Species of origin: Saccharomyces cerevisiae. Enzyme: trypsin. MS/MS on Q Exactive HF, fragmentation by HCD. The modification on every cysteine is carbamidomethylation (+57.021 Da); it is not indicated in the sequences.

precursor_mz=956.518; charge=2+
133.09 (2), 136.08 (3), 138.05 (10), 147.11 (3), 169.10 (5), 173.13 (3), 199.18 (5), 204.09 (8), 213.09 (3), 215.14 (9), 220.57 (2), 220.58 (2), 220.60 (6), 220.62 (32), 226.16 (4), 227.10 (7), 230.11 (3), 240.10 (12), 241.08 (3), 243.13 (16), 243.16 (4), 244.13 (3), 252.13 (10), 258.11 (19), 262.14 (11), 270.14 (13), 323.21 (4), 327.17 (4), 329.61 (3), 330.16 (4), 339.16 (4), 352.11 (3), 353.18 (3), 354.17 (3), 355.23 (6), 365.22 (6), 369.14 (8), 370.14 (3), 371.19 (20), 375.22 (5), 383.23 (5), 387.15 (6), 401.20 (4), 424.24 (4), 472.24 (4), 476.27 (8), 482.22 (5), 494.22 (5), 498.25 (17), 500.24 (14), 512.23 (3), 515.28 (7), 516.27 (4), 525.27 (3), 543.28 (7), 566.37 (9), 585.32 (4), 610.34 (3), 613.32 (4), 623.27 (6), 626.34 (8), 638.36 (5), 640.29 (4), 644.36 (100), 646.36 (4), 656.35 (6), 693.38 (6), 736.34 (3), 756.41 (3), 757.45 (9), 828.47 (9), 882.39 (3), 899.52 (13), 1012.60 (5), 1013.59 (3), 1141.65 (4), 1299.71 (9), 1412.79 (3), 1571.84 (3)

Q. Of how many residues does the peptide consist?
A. It contains 18 residues.

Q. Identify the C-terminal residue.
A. It is lysine (K).

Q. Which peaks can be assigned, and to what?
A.
  147.11 y1+
  169.10 internal PA
  215.14 a2+
  230.11 internal EQ-CO
  240.10 internal EQ-H2O
  243.13 b2+
  252.13 internal PAT-H2O
  258.11 internal EQ
  262.14 y2+
  270.14 internal PAT
  330.16 internal TID
  353.18 b3-H2O+
  354.17 b3-NH3+
  369.14 internal EQE-H2O
  371.19 b3+
  375.22 y3+
  387.15 internal EQE
  401.20 internal ELGT
  472.24 a4+
  476.27 y4+
  482.22 b4-H2O+
  498.25 internal PATID
  500.24 b4+
  585.32 a5+
  613.32 b5+
  626.34 y6-H2O+
  644.36 y6+
  757.45 y7+
  828.47 y8+
  899.52 y9+
  1012.60 y10+
  1141.65 y11+
  1299.71 y13+
  1412.79 y14+

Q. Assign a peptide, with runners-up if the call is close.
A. IEQELGTEIAAIPATIDK, near certain

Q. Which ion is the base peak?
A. Ion y6+ is the peak at m/z 644.36: the last 6 residues (PATIDK), charge 1+.

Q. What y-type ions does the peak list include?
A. y1, y2, y3, y4, y6, y7, y8, y9, y10, y11, y13 and y14.

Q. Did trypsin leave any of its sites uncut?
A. Count: 0.